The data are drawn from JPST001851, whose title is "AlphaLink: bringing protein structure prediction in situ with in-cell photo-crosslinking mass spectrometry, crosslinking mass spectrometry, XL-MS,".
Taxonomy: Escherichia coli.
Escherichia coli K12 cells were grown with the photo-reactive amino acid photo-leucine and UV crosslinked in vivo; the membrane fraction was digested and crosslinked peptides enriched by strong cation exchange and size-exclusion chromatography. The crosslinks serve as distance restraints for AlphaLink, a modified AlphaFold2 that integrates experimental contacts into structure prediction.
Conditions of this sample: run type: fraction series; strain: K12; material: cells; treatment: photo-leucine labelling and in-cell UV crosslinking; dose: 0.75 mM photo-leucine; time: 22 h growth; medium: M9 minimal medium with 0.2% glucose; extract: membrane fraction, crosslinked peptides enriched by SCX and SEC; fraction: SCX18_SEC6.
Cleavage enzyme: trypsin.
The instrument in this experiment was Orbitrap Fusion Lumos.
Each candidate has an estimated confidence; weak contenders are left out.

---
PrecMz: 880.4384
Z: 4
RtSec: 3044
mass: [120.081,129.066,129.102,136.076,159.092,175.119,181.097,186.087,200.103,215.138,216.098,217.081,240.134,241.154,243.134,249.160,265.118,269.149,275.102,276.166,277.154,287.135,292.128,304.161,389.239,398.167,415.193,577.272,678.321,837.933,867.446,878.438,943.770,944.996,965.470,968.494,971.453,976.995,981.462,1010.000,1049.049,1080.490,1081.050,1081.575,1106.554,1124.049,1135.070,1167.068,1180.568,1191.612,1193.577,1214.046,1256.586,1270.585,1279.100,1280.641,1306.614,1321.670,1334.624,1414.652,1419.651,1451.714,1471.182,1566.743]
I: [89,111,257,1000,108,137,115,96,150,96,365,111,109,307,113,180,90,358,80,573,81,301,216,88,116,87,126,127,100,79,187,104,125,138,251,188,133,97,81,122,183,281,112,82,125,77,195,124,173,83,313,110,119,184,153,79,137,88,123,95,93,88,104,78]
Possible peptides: {"ATKVDGVFTADPAKDPTATMYEQLTYSEVLEK": "60%"}
Measured neutral mass: 3517.724 Da
Peak labels: 120.081 -> immonium F, 129.102 -> y1-H2O, 136.076 -> immonium Y, 389.239 -> y3, 867.446 -> y7, 968.494 -> y8, 1081.575 -> y9, 1256.586 -> y22-NH3 2+